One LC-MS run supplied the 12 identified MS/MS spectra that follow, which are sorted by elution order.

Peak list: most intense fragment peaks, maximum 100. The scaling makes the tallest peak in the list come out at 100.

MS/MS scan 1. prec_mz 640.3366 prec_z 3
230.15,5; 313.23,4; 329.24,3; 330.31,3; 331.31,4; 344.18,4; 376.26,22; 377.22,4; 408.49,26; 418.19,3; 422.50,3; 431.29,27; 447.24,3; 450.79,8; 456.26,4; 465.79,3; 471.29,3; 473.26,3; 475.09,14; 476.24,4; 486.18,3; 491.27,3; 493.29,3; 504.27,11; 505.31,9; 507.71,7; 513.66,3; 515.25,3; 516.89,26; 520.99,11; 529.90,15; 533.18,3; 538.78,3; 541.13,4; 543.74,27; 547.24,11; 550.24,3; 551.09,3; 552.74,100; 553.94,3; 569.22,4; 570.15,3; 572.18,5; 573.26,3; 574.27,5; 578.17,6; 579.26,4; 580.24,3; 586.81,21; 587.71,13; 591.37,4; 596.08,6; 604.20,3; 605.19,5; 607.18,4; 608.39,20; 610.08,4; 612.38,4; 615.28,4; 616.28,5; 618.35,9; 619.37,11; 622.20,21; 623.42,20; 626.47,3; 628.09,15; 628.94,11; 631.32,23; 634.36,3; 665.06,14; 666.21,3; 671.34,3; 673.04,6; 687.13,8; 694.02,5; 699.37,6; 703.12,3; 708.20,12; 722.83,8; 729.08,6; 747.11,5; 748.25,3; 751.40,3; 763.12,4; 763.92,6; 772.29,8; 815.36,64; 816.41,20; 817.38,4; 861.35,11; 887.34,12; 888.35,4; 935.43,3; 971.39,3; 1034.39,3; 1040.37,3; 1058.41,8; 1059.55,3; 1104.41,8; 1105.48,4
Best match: (+229.16)-VLDANDNSPVC(+57.02)EK(+229.16)
Posterior probability: 90%
Annotation: 376.26 y1, 665.06 y3, 861.35 y5, 431.29 y5++, 475.09 y6++, 971.39 b7, 1058.41 b8, 529.90 b8++, 708.20 b11++, 628.09 b4 or b10++, 377.22 y1 isotope, 666.21 y3 isotope, 1059.55 b8 isotope

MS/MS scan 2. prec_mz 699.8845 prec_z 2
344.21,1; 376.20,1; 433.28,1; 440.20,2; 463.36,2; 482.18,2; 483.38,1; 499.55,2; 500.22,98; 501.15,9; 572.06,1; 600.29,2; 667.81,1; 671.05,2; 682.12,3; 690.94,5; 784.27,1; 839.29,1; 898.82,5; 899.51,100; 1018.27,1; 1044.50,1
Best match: (+229.16)-QIEALDPPMR
Posterior probability: 90%
Annotation: 500.22 y4, 600.29 b3, 899.51 b6, 482.18 y4-H2O, 690.94 prec-H2O++, 501.15 y4 isotope

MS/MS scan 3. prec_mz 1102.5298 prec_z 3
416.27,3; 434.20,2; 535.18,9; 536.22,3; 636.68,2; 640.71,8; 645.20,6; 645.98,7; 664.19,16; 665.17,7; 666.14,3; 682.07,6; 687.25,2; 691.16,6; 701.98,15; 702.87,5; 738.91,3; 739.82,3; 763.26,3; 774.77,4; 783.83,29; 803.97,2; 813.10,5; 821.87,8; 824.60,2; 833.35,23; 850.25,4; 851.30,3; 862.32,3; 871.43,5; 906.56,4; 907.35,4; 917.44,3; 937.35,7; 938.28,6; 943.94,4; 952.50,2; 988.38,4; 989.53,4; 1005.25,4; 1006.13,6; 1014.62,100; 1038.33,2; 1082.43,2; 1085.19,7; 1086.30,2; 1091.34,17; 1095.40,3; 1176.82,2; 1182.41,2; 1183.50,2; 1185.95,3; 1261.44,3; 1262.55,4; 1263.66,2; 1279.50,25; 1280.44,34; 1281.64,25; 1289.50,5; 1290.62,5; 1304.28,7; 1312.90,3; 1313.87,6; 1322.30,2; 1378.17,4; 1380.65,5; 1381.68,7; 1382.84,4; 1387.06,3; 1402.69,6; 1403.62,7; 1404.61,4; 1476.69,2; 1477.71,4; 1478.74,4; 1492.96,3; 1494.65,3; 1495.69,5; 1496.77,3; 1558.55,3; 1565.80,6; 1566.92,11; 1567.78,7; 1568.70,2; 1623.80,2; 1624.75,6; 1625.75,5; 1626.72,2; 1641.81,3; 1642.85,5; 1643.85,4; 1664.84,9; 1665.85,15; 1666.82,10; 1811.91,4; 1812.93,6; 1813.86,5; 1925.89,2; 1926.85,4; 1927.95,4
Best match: (+229.16)-VSPSSTEADGELYVFNTPSGTSSVETQMR
Posterior probability: 99%
Annotation: 434.20 y3, 535.18 y4, 664.19 y5, 763.26 y6, 850.25 y7, 937.35 y8, 1038.33 y9, 1095.40 y10, 1182.41 y11, 1279.50 y12, 1380.65 y13, 1494.65 y14, 1641.81 y15, 952.50 y17++, 416.27 b2, 687.25 b5, 917.44 b7, 988.38 b8, 1289.50 b11, 1402.69 b12, 701.98 b12++, 1565.80 b13, 783.83 b13++, 1664.84 b14, 1811.91 b15, 906.56 b15++, 1925.89 b16, 833.35 y7-NH3 or b14++, 536.22 y4 isotope, 665.17 y5 isotope

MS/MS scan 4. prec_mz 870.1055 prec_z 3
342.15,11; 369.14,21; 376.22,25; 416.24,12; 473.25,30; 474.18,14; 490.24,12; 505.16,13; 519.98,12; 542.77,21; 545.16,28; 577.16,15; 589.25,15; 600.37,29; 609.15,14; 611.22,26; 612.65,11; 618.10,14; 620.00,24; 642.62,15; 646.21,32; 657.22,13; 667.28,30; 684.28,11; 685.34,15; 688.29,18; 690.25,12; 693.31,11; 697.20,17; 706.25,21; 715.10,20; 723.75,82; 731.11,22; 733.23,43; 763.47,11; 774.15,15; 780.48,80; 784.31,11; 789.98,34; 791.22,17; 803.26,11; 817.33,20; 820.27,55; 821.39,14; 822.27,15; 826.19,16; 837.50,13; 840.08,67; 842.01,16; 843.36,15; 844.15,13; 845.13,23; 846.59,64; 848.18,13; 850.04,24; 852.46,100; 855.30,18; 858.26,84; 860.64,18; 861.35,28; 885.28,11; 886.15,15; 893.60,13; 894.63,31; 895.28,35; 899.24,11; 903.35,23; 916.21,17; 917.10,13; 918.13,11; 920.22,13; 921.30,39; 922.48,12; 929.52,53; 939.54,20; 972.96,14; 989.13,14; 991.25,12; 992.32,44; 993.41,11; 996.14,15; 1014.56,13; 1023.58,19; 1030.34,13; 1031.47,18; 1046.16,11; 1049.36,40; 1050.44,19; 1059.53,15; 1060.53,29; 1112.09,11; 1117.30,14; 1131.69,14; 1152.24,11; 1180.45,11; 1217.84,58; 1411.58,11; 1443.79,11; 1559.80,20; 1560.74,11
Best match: (+229.16)-MLSETSNPEDLIQTSSTEQLR
Posterior probability: 99%
Annotation: 416.24 y3, 545.16 y4, 646.21 y5, 733.23 y6, 820.27 y7, 921.30 y8, 1049.36 y9, 690.25 b4, 992.32 b7, 667.28 b10++, 723.75 b11++, 780.48 b12++, 895.28 b14++, 1217.84 b20++, 803.26 y7-NH3, 903.35 y8-H2O, 929.52 b15-H2O++, 972.96 b16-H2O++, 821.39 y7 isotope, 922.48 y8 isotope, 993.41 b7 isotope, 1050.44 y9 isotope

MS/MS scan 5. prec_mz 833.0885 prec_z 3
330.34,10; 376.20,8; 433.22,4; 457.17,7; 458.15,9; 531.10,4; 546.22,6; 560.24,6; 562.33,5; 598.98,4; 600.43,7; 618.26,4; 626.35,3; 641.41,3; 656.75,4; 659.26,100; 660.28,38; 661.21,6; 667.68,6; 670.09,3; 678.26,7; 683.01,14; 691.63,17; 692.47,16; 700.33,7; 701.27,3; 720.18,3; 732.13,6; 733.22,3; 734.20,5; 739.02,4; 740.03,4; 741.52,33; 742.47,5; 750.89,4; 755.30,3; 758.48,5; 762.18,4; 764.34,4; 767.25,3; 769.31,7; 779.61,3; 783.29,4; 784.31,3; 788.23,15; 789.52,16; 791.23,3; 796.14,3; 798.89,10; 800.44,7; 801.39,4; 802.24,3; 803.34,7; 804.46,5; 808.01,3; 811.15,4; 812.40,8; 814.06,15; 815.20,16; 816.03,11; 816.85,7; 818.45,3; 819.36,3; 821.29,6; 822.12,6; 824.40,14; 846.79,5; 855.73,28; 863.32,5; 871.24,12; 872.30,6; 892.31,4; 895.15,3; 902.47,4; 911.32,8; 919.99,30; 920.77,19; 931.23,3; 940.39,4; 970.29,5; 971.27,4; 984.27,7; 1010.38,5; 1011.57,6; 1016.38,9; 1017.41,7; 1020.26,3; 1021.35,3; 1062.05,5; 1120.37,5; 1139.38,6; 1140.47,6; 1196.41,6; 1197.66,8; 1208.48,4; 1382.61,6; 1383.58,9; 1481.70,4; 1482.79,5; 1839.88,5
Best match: (+229.16)-TTGASDTFEGWVDLEPEGK(+229.16)
Posterior probability: 99%
Annotation: 376.20 y1, 433.22 y2, 562.33 y3, 659.26 y4, 330.34 y4++, 788.23 y5, 1016.38 y7, 560.24 b4, 762.18 b6, 863.32 b7, 1010.38 b8, 1139.38 b9, 1196.41 b10, 1382.61 b11, 691.63 b11++, 1481.70 b12, 741.52 b12++, 798.89 b13++, 855.73 b14++, 919.99 b15++, 683.01 b11-H2O++, 911.32 b15-H2O++ or b15-NH3++, 660.28 y4 isotope, 1017.41 y7 isotope

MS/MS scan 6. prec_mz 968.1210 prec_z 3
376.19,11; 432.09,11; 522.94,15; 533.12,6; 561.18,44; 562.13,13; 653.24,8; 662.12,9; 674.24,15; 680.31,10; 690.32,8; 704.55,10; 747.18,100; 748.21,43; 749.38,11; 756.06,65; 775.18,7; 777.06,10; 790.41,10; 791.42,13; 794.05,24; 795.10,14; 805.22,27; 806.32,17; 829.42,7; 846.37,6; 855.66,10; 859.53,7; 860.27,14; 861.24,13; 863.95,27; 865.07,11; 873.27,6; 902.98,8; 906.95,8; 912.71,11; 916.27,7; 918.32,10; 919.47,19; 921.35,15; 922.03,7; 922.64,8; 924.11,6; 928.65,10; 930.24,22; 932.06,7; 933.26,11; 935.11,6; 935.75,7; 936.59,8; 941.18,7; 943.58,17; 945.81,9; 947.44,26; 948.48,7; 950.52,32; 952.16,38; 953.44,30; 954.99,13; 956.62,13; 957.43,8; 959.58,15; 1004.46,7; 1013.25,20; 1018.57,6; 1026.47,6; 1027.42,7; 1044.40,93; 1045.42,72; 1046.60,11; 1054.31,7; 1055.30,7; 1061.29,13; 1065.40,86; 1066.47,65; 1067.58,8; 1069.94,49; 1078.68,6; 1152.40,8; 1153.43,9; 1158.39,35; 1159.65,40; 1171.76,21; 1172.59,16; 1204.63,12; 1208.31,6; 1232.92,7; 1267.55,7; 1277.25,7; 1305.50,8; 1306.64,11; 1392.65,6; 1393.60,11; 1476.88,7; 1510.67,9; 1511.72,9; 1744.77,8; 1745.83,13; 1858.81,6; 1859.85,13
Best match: (+229.16)-TEDVMFISDNESFNPSLWEEQR
Posterior probability: 99%
Annotation: 432.09 y3, 561.18 y4, 747.18 y5, 860.27 y6, 947.44 y7, 1044.40 y8, 1158.39 y9, 1305.50 y10, 653.24 y10++, 1392.65 y11, 919.47 y15++, 674.24 b4, 805.22 b5, 1065.40 b7, 1152.40 b8, 1267.55 b9, 1510.67 b11, 756.06 b11++, 1744.77 b13, 873.27 b13++, 1858.81 b14, 1171.76 b18++, 1026.47 y8-H2O, 1027.42 y8-NH3, 790.41 b12-H2O++, 863.95 b13-H2O++, 930.24 b14++ or y7-NH3, 562.13 y4 isotope, 748.21 y5 isotope, 806.32 b5 isotope, 948.48 y7 isotope, 1045.42 y8 isotope, 1066.47 b7 isotope, 1511.72 b11 isotope

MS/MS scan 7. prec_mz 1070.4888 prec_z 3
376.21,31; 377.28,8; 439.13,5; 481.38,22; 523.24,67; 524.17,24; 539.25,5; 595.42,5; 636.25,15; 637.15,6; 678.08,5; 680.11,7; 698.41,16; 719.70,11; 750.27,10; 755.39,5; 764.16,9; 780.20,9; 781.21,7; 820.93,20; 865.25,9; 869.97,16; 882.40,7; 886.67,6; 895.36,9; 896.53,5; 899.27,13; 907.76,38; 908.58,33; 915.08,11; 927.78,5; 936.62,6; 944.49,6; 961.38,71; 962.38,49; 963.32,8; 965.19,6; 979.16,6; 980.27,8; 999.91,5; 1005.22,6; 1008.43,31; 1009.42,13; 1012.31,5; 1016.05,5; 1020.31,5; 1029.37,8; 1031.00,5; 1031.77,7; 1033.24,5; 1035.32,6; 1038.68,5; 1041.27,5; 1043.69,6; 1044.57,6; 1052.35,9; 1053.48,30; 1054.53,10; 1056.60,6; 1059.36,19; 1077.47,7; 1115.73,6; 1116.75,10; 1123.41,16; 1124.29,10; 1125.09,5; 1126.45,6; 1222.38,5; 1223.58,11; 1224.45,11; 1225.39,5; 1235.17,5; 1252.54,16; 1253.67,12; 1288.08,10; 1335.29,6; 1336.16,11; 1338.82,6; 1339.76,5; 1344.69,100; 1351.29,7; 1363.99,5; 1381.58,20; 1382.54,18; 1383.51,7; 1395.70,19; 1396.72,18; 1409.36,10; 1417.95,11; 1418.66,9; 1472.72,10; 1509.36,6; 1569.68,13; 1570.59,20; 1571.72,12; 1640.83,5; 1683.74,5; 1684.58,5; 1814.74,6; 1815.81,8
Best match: (+229.16)-YDSGQDLDEEGMNMGDFDPNNIFK(+229.16)
Posterior probability: 99%
Annotation: 376.21 y1, 523.24 y2, 636.25 y3, 750.27 y4, 961.38 y6, 481.38 y6++, 1223.58 y8, 1395.70 y10, 698.41 y10++, 1640.83 y12, 820.93 y12++, 915.08 y14++, 1409.36 y23++, 780.20 b5, 895.36 b6, 1008.43 b7, 1123.41 b8, 1252.54 b9, 1381.58 b10, 1569.68 b12, 1683.74 b13, 1814.74 b14, 907.76 b14++, 1417.95 b23++, 944.49 y6-NH3, 899.27 b14-H2O++ or b14-NH3++, 377.28 y1 isotope, 524.17 y2 isotope, 637.15 y3 isotope, 896.53 b6 isotope, 962.38 y6 isotope, 1009.42 b7 isotope, 1124.29 b8 isotope, 1253.67 b9 isotope, 1382.54 b10 isotope, 1396.72 y10 isotope, 1684.58 b13 isotope, 1815.81 b14 isotope

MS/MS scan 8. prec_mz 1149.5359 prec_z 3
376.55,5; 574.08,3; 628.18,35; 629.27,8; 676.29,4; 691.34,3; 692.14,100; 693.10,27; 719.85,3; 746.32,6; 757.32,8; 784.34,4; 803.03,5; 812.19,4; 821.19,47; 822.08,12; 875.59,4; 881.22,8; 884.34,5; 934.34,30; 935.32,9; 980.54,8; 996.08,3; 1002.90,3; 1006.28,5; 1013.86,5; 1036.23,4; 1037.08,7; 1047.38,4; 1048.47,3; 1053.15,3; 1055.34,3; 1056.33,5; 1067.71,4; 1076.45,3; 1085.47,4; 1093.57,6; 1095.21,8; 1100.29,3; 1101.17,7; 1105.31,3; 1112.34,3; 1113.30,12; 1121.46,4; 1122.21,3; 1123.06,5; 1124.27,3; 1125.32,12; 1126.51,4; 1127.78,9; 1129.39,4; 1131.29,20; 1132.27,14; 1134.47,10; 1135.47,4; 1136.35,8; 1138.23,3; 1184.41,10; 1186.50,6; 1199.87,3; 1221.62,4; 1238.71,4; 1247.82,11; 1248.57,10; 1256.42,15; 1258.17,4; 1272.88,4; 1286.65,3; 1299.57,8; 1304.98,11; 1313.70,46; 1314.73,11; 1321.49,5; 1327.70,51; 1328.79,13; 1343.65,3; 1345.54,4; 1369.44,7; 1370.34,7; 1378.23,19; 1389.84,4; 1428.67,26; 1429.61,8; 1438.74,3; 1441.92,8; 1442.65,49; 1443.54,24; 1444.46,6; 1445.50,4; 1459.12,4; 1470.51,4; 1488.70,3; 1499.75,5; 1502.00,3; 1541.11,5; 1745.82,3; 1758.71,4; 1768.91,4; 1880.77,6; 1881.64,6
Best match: (+229.16)-TQQFFDEMADPDLLEESSSLLEPSEM(+15.99)GR
Posterior probability: 90%
Annotation: 692.14 y6, 821.19 y7, 934.34 y8, 1047.38 y9, 1134.47 y10, 1221.62 y11, 1002.90 y18++, 881.22 b5, 1125.32 b7, 1256.42 b8, 1327.70 b9, 1442.65 b10, 1880.77 b14, 1113.30 b17++, 1313.70 b21++, 1378.23 b22++, 1247.82 b20-H2O++, 1299.57 a9, 1304.98 b21-H2O++ or b21-NH3++, 693.10 y6 isotope, 822.08 y7 isotope, 935.32 y8 isotope, 1048.47 y9 isotope, 1126.51 b7 isotope, 1135.47 y10 isotope, 1328.79 b9 isotope, 1443.54 b10 isotope, 1881.64 b14 isotope

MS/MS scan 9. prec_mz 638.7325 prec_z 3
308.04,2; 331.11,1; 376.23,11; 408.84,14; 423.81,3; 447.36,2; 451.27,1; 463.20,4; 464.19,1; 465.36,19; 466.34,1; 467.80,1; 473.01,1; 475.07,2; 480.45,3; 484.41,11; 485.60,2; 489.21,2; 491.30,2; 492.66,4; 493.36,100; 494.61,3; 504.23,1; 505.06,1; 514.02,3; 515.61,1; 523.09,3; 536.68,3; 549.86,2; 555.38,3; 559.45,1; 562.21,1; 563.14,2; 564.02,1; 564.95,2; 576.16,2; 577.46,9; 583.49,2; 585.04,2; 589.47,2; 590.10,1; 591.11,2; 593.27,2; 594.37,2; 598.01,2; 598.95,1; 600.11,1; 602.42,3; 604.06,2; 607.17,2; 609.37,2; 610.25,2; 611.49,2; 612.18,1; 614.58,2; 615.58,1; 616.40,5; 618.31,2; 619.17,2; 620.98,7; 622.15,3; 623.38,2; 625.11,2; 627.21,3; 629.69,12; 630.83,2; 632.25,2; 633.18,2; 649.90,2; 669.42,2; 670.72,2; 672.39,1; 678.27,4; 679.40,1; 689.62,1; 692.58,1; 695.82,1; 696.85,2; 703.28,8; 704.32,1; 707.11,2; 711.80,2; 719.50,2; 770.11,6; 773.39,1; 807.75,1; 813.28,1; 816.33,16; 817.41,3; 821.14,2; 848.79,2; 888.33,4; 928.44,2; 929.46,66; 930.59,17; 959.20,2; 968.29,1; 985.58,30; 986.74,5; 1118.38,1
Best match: (+229.16)-VFLNILPPLTNSK(+229.16)
Posterior probability: 99%
Annotation: 376.23 y1, 463.20 y2, 577.46 y3, 678.27 y4, 888.33 y6, 985.58 y7, 493.36 y7++, 549.86 y8++, 589.47 b3, 703.28 b4, 816.33 b5, 408.84 b5++, 929.46 b6, 465.36 b6++, 669.42 b10++, 484.41 y7-H2O++, 464.19 y2 isotope, 679.40 y4 isotope, 704.32 b4 isotope, 817.41 b5 isotope, 930.59 b6 isotope, 986.74 y7 isotope

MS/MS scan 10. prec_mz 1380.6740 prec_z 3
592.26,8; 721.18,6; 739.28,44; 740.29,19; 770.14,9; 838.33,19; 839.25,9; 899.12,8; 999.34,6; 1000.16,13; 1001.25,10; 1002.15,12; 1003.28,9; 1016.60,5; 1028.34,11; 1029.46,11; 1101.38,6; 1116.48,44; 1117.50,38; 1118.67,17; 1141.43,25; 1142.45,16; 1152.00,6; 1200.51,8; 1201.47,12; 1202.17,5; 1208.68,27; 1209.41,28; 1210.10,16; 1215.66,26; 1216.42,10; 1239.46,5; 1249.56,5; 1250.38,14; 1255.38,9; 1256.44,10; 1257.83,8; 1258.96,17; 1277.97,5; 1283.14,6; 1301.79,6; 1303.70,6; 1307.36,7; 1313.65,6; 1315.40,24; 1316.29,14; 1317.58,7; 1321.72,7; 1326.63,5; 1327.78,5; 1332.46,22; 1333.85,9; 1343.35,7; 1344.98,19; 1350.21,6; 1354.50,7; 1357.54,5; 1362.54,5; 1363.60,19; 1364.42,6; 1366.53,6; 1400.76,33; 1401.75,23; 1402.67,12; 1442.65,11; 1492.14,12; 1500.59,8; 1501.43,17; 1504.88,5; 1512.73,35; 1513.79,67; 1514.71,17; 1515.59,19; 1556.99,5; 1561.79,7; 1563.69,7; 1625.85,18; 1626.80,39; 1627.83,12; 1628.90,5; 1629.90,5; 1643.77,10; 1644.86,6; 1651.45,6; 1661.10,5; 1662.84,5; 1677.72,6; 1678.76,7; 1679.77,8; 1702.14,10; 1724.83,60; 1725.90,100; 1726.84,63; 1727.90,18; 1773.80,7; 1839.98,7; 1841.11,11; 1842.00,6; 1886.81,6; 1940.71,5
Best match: (+229.16)-DFYDEEINEGALVNTSDLNEELGQVDYVFTDK(+229.16)
Posterior probability: 99%
Annotation: 592.26 y3, 739.28 y4, 838.33 y5, 1116.48 y7, 1215.66 y8, 1400.76 y10, 1513.79 y11, 1000.16 y15++, 1101.38 y17++, 1208.68 y19++, 1350.21 y22++, 1556.99 y26++, 1028.34 b6, 1141.43 b7, 1255.38 b8, 1724.83 b13, 1326.63 y9-NH3, 1366.53 b9-H2O, 1512.73 b11 or b25++, 1625.85 b12 or y12-NH3, 740.29 y4 isotope, 839.25 y5 isotope, 1117.50 y7 isotope, 1142.45 b7 isotope, 1401.75 y10 isotope, 1514.71 y11 isotope

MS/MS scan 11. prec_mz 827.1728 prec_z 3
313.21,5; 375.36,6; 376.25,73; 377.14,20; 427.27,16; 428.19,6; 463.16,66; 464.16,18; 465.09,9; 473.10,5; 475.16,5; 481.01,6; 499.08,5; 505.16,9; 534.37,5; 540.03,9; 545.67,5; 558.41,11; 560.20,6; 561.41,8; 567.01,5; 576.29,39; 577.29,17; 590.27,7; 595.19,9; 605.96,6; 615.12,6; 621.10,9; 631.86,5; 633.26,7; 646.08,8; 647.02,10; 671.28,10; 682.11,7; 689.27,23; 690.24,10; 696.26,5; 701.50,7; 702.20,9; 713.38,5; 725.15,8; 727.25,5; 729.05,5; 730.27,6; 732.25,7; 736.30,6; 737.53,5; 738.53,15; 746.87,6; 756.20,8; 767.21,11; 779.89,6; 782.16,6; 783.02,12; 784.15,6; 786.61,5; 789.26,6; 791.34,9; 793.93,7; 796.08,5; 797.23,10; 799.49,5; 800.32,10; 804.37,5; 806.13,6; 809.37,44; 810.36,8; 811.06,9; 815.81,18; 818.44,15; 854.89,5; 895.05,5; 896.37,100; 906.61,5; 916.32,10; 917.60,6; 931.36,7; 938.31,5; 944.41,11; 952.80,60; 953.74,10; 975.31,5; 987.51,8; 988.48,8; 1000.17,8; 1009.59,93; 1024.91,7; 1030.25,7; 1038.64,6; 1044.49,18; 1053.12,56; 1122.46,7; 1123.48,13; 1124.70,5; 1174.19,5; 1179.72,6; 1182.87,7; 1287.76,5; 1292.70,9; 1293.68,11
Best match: (+229.16)-GPQLAAQNLGISLANLLLSK(+229.16)
Posterior probability: 99%
Annotation: 376.25 y1, 463.16 y2, 576.29 y3, 689.27 y4, 916.32 y6, 987.51 y7, 696.26 b5, 767.21 b6, 1122.46 b9, 1292.70 b11, 647.02 b11++, 896.37 b16++, 952.80 b17++, 1000.17 b18-H2O++, 1009.59 b8 or b18++, 377.14 y1 isotope, 464.16 y2 isotope, 577.29 y3 isotope

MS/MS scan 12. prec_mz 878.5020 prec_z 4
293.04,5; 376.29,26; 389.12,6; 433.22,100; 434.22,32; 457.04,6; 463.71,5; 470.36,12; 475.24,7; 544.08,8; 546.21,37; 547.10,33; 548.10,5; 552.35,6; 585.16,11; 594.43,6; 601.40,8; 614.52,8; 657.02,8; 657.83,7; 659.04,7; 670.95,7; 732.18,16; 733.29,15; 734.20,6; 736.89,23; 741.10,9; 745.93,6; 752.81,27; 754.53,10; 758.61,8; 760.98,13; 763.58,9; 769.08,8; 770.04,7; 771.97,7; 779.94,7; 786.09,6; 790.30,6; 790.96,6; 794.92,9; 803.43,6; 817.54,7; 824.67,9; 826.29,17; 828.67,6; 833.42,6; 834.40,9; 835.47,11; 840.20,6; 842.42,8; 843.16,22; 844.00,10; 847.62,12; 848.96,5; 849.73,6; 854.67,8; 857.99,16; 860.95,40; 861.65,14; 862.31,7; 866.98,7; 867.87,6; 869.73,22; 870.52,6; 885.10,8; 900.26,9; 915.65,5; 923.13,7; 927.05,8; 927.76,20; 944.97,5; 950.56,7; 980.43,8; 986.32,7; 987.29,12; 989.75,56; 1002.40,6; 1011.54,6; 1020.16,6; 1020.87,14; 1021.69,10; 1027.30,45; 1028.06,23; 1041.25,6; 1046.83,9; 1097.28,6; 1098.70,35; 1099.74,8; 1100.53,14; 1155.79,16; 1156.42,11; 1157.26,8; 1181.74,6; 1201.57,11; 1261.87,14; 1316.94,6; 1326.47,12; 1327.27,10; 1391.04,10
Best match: (+229.16)-QVPALTPLYLLSAAEEIRDPLMQWLGK(+229.16)
Posterior probability: 90%
Annotation: 376.29 y1, 433.22 y2, 546.21 y3, 732.18 y4, 1201.57 y8, 736.89 y10++, 857.99 y12++, 834.40 b14++, 1020.16 b17++, 1155.79 b19++, 1326.47 b22++, 842.42 y5-H2O, 434.22 y2 isotope

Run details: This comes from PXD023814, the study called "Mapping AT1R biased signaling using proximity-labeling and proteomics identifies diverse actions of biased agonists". Origin (species): Homo sapiens. Sample details: material: cells (streptavidin-enriched proximity-labeled proteins); genotype: doxycycline-inducible AT1R-APEX overexpression; extract: biotin-streptavidin enrichment; method: TMT multiplexed labeling, Orbitrap. The sample was digested using trypsin. Precursor fragmentation: CID. Fragment m/z values are accurate only to about 0.5.